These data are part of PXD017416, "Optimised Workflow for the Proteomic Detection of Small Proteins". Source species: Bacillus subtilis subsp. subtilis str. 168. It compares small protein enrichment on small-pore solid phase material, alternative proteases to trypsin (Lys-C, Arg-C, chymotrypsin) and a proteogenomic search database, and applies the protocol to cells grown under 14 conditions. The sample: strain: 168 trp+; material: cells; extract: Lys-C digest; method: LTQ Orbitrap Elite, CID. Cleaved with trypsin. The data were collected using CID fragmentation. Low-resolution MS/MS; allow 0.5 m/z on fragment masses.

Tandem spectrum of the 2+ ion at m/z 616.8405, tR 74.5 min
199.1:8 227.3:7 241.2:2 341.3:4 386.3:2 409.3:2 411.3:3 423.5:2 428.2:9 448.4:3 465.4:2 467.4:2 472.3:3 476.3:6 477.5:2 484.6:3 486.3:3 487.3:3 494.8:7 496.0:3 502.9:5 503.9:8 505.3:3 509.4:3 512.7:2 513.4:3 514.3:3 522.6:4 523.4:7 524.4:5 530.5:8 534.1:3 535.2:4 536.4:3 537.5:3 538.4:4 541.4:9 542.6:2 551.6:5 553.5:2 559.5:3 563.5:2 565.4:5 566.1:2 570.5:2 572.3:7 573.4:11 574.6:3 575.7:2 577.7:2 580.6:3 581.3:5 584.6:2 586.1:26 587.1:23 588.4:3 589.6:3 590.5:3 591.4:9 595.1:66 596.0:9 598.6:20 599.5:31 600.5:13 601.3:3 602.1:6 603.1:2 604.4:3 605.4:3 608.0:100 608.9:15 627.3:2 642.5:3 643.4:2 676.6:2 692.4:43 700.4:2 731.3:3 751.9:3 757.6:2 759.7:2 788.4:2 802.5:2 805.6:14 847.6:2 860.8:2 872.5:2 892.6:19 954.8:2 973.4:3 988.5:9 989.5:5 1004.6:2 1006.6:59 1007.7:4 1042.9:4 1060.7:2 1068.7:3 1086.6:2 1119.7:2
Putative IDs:
1. LLNSLTDESLK (confidence 99%)
Modified residues: none
Elemental formula: C53H93N13O20
Calculated monoisotopic mass: 1231.6660 Da
Explained intensity: 45%
Cleavages seen: 8 of 10
Protein's organism: Bacillus subtilis
Observed mass: 1231.666 Da
Stretches of unproven order: E8-L10
Fragment assignments: 227.3: b(2) | 341.3: b(3) | 411.3: b(4)-NH3 | 428.2: b(4) | 476.3: y(4) | 477.5: y(4) isotope | 503.9: y(9)++ | 523.4: b(5)-H2O | 541.4: b(5) | 542.6: b(5) isotope | 573.4: y(5)-H2O | 591.4: y(5) | 608.0: precursor-H2O++ | 642.5: b(6) | 692.4: y(6) | 757.6: b(7) | 805.6: y(7) | 892.6: y(8) | 988.5: y(9)-H2O | 1006.6: y(9) | 1007.7: y(9) isotope | 1068.7: b(10)-H2O | 1086.6: b(10) | 1119.7: y(10)